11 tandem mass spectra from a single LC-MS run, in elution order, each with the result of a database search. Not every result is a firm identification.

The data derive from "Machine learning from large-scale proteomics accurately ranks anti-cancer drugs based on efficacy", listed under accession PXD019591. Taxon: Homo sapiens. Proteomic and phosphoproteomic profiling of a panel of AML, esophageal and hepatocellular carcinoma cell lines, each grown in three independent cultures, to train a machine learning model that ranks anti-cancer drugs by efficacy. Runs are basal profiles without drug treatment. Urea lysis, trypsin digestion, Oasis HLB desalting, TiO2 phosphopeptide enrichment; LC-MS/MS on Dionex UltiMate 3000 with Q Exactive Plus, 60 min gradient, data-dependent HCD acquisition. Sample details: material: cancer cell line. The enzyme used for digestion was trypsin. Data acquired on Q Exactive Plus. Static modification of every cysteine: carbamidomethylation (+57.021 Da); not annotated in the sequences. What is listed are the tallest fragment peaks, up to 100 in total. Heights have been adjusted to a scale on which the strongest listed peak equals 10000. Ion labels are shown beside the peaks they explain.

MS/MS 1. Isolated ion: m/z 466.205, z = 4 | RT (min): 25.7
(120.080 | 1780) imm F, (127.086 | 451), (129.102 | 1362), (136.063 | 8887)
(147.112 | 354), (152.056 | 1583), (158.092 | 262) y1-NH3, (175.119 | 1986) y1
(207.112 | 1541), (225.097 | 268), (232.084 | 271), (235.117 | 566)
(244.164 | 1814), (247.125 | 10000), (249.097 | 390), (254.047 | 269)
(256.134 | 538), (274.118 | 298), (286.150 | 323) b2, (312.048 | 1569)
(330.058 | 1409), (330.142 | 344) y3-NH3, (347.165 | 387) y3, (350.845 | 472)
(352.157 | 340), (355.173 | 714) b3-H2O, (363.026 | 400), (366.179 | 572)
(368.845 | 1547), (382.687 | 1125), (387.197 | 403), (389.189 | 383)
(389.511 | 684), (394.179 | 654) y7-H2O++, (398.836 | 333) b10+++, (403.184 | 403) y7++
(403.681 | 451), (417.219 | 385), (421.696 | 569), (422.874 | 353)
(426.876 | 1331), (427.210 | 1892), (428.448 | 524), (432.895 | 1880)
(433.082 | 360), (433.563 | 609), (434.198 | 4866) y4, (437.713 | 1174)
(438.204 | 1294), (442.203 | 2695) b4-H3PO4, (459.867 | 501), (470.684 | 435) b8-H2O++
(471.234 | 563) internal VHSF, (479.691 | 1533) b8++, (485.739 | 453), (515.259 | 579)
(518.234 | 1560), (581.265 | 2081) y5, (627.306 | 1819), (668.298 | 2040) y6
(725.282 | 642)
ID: RESS(+79.97)PPHSVHSFSGDR
Probability: 50%
Other candidates: RES(+79.97)SPPHSVHSFSGDR (confidence 35%); RESSPPHS(+79.97)VHSFSGDR (confidence 10%)
The site of the modification is ambiguous.

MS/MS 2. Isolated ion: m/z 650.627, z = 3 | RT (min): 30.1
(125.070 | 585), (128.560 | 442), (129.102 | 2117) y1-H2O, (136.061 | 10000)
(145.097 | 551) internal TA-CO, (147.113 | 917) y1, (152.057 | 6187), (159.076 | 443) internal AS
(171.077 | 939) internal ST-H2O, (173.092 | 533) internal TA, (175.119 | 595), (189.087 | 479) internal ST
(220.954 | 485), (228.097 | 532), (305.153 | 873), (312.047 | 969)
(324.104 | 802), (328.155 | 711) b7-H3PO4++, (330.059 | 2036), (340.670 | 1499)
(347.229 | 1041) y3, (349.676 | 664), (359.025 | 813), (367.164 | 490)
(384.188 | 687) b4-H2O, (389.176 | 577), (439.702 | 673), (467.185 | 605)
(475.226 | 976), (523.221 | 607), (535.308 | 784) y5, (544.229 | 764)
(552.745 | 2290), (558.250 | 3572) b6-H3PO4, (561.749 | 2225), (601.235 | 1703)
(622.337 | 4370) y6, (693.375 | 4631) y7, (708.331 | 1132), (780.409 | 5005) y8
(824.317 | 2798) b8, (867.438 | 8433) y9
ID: KDASSS(+79.97)PASTASSASSTSLK
Probability: 65%
Other candidates: KDASS(+79.97)SPASTASSASSTSLK (confidence 15%); KDAS(+79.97)SSPASTASSASSTSLK (confidence 15%)
The site of the modification is ambiguous.

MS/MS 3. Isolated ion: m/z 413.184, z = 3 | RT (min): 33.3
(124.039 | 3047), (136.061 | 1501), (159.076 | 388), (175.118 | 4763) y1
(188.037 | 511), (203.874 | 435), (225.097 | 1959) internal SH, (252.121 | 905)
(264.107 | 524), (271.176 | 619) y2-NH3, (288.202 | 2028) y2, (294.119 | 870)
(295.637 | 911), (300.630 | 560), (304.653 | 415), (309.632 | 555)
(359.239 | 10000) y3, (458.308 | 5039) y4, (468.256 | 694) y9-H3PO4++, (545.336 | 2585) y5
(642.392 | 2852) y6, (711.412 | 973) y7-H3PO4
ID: GM(+15.99)SHS(+79.97)PSVALR
Probability: 80%
Other candidates: GM(+15.99)S(+79.97)HSPSVALR (confidence 15%)
The site of the modification is ambiguous.

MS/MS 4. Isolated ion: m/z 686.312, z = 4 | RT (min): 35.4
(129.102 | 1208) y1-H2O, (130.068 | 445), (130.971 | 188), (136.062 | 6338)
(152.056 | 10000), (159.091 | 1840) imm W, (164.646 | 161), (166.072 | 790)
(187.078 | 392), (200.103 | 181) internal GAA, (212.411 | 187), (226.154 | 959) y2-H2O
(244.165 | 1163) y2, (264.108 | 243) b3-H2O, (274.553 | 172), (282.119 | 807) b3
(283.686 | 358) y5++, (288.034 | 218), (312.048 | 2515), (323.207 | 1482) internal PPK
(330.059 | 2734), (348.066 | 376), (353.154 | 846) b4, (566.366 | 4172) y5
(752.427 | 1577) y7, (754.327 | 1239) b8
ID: SGHAWSGAANQEDKS(+79.97)PTWGEPPKPK
Probability: 80%
Other candidates: SGHAWSGAANQEDKSPT(+79.97)WGEPPKPK (confidence 5%)
The site of the modification is ambiguous.

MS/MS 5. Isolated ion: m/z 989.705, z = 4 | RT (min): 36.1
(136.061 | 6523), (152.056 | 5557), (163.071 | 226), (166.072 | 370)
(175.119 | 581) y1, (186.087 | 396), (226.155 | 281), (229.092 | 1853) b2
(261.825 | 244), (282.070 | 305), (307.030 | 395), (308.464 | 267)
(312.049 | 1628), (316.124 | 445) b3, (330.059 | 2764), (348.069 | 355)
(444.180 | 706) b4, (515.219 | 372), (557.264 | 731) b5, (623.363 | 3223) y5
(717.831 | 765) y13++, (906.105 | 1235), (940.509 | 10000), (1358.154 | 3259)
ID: NNSQIASGQNQPQAAAGSHQLSM(+15.99)GQPHNAAGPS(+79.97)PHTLR
Probability: 55%

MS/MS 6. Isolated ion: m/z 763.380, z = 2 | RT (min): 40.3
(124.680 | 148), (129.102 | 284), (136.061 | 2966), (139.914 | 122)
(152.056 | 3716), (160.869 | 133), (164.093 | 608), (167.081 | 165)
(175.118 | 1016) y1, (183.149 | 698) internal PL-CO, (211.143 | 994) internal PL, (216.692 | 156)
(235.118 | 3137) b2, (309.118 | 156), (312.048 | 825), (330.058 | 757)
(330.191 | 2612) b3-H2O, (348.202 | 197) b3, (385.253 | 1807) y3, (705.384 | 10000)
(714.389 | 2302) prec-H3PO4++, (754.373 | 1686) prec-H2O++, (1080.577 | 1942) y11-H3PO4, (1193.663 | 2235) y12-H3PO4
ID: HPLLSSGGPQS(+79.97)PLR
Probability: 65%
Other candidates: HPLLS(+79.97)SGGPQSPLR (confidence 15%); HPLLSS(+79.97)GGPQSPLR (confidence 10%)
The site of the modification is ambiguous.

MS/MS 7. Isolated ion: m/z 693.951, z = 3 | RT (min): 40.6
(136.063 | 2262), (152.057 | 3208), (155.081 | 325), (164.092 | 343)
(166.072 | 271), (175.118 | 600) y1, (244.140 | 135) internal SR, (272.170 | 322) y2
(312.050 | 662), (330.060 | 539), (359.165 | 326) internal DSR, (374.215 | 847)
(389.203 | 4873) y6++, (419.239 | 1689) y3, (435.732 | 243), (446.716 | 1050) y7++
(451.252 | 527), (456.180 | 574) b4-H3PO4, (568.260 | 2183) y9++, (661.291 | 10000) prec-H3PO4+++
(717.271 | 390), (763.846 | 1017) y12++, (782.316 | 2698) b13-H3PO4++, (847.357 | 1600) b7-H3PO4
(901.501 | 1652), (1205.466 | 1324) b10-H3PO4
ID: S(+79.97)RDDLYDQDDSRDFPR
Probability: 90%
Mods: phosphorylation on S1
Formula: C82H123N26O36P
Explained intensity: 72%
Cleavages seen: 7 of 15

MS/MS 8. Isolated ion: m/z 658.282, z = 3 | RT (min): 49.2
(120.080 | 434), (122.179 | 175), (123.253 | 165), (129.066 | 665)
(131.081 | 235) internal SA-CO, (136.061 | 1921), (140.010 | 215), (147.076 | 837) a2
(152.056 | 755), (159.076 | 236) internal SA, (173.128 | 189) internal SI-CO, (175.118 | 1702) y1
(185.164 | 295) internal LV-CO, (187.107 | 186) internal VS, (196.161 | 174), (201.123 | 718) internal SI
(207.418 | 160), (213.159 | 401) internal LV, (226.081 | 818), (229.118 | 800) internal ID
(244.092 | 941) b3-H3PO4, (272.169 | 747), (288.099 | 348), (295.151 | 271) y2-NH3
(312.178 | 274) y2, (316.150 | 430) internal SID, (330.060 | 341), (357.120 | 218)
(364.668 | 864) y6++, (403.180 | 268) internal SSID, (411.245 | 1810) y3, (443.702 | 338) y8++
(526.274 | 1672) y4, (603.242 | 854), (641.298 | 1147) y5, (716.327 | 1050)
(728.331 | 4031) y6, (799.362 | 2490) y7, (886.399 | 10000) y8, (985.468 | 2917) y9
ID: SSS(+79.97)MSSIDLVSASDDVHR
Probability: 30%
Other candidates: SS(+79.97)SMSSIDLVSASDDVHR (confidence 25%); SSSMS(+79.97)SIDLVSASDDVHR (confidence 20%); SSSMSS(+79.97)IDLVSASDDVHR (confidence 15%)
The site of the modification is ambiguous.

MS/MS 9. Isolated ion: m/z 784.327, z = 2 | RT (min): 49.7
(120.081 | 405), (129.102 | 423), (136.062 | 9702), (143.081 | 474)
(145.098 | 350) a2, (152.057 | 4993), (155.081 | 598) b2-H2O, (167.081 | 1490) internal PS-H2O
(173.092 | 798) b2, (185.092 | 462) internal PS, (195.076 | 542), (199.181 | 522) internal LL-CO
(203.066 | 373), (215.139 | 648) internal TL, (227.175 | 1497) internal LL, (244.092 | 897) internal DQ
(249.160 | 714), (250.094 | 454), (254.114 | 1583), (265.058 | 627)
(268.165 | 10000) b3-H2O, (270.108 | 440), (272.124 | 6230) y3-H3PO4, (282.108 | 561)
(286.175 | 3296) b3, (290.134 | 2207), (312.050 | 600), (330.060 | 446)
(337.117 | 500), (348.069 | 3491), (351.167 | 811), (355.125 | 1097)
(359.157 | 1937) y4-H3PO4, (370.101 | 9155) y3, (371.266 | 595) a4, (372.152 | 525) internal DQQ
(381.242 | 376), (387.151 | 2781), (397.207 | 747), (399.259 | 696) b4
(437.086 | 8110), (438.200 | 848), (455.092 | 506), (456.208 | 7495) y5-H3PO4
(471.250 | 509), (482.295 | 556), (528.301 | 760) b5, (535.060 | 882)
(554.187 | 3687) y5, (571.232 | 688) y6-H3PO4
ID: ATLLEDQQDPSPSS(+79.97)
Probability: 70%
Other candidates: ATLLEDQQDPS(+79.97)PSS (confidence 15%); ATLLEDQQDPSPS(+79.97)S (confidence 10%)
The site of the modification is ambiguous.

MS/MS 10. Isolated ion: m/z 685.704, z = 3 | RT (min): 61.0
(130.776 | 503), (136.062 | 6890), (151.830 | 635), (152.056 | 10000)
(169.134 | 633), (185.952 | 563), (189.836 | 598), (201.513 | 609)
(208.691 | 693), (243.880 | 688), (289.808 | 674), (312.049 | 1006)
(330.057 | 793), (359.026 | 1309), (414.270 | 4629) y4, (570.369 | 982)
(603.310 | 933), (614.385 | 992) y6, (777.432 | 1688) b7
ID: RQQPPLGPSSS(+79.97)LLSLPGLK
Probability: 20%
Other candidates: RQQPPLGPS(+79.97)SSLLSLPGLK (confidence 20%); RQQPPLGPSS(+79.97)SLLSLPGLK (confidence 15%)
The site of the modification is ambiguous.

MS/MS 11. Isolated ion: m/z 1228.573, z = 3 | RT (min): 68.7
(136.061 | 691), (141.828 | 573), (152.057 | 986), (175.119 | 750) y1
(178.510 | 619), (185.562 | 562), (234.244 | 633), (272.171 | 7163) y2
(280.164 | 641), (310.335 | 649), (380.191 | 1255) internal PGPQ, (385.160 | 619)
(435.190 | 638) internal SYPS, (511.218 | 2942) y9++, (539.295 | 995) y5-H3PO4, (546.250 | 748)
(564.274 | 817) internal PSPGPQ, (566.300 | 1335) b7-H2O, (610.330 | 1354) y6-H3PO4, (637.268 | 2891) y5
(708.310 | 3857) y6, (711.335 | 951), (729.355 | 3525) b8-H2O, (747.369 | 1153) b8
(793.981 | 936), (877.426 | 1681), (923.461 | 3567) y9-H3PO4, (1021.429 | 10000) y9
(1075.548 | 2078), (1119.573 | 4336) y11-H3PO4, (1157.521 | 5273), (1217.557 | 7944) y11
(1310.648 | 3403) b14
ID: GGATPLSYPSPGPQPPGPSWTATFDPVPTDAPTS(+79.97)PR
Probability: 55%